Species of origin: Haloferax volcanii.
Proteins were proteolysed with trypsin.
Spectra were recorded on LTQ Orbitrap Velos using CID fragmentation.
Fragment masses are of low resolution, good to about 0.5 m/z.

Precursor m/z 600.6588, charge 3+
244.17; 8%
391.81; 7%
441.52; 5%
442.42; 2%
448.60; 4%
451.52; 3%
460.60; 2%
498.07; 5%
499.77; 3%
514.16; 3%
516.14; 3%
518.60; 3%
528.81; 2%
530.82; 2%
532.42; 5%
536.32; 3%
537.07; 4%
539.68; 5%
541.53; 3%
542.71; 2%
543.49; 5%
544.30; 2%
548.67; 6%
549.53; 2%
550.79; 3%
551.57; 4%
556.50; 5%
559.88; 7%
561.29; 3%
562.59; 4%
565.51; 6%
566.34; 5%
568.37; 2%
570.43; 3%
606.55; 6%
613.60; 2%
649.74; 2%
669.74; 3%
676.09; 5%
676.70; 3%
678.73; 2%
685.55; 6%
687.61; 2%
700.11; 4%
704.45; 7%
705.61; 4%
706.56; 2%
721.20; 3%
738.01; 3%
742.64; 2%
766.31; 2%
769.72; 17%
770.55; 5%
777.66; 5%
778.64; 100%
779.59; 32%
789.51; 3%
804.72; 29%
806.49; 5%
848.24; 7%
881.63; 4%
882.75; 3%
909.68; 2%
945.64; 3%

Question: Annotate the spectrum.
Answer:
y_5: 606.55
y_7 +TV: 806.49
b_7: 685.55
b_9 +PV: 881.63
b_15 2+: 804.72
b_9 M+1: 882.75

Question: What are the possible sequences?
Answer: VVRGSDAPVLTVRQESS - 0.99

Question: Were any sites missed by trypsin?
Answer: No cut occurred after R3 and R13, so the count is 2.

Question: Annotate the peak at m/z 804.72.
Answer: m/z 804.72 is assigned as b_15 2+, that is, the first 15 residues (VVRGSDAPVLTVRQE), charge 2+.